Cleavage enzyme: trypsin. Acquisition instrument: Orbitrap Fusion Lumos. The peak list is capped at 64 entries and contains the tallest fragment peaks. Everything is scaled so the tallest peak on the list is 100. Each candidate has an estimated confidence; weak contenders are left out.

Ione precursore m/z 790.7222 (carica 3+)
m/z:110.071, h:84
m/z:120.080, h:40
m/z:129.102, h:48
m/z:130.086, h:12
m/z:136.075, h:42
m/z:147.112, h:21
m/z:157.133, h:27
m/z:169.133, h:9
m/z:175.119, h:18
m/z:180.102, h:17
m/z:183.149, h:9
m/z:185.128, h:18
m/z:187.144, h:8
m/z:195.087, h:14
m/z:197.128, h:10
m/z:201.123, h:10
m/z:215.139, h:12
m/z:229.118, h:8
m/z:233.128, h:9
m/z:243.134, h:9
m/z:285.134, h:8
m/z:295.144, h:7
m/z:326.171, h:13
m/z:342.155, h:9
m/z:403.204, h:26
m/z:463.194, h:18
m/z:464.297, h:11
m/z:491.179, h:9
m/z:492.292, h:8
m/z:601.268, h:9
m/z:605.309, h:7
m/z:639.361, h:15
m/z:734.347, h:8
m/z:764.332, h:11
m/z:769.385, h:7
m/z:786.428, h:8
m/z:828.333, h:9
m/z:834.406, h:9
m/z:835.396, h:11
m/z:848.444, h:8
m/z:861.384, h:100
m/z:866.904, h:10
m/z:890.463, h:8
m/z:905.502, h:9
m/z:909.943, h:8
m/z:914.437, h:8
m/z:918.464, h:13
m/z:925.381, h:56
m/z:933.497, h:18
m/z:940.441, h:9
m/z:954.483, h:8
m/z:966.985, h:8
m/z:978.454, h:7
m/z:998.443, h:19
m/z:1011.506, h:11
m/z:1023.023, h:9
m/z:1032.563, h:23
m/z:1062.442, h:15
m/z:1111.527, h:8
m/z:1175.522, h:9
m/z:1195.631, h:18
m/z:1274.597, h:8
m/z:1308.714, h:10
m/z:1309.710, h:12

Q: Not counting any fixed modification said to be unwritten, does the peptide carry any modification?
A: Reportable modification: yes; oxidation on M15.

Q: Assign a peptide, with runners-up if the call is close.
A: AILGHFFFVYIHPYM(+15.99)DGNGR
Probability: 99%
Next best: none

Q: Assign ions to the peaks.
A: 110.071 -> immonium H; 120.080 -> immonium F; 136.075 -> immonium Y; 157.133 -> a2; 175.119 -> y1; 185.128 -> b2; 195.087 -> internal GH; 285.134 -> internal HF; 295.144 -> internal FF; 342.155 -> internal GHF; 403.204 -> y4; 463.194 -> y8²⁺; 464.297 -> a5; 492.292 -> b5; 601.268 -> y6-CH4SO; 639.361 -> b6; 764.332 -> y7-CH4SO; 769.385 -> parent-CH4SO³⁺; 786.428 -> b7; 828.333 -> y7; 861.384 -> y8-CH4SO; 905.502 -> a8; 925.381 -> y8; 933.497 -> b8; 998.443 -> y9-CH4SO; 1032.563 -> b9; 1062.442 -> y9; 1111.527 -> y10-CH4SO; 1175.522 -> y10; 1195.631 -> b10; 1274.597 -> y11-CH4SO; 1308.714 -> b11; 1309.710 -> b11 13C

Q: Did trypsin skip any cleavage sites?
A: No missed cleavages.

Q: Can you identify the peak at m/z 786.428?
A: m/z: 786.428 | Ion: b7 | Description: the first 7 residues (AILGHFF), charge 1+

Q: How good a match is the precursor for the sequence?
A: Theory gives m/z 790.7211; the error is then +1.4 ppm.